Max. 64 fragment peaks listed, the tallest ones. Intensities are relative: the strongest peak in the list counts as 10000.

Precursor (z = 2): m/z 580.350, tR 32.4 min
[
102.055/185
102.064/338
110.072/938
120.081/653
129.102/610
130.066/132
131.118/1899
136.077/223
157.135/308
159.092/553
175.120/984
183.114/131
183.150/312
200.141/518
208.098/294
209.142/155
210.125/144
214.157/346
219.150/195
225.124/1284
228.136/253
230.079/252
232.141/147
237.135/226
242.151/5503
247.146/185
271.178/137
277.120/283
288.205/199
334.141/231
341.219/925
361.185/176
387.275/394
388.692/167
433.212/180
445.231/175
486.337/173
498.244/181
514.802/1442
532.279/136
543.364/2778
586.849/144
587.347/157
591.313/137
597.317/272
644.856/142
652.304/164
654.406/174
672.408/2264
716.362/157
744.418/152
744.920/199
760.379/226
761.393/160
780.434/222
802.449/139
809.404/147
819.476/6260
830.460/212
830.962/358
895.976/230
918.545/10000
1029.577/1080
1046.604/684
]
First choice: IQVFEGVVIR
Confidence: 99%
Alternatives: none close
PTMs: none; Calculated monoisotopic mass: 1158.6761 Da; Backbone bonds with an ion: 9 of 9; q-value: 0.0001
Peak assignments:
102.06: immonium E
120.08: immonium F
175.12: y1
200.14: int QV-CO
214.16: a2
219.15: int VF-CO
225.12: b2-NH3
228.14: int QV
242.15: b2
247.15: int VF
271.18: y2-NH3
277.12: int FE
288.21: y2
334.14: int FEG
341.22: b3
387.28: y3
433.21: int VFEG
486.34: y4
514.80: y9-H2O(2+)
543.36: y5
672.41: y6
802.45: y7-NH3
819.48: y7
918.55: y8
1029.58: y9-NH3
1046.60: y9

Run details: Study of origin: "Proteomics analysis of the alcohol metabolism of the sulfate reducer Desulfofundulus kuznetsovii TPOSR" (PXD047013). Sample from Desulfofundulus sp. TPOSR. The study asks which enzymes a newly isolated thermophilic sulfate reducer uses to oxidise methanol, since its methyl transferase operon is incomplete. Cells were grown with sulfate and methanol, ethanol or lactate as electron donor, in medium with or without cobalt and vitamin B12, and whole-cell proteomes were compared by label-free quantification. Sample details: strain: TPOSR (DSM 110707); genome: GCF_011393055.1; material: cells; treatment: lactate (20 mM) as electron donor; time: mid-exponential phase. The proteins were cleaved with trypsin. The instrument was Orbitrap Exploris 480, and the fragmentation method was HCD.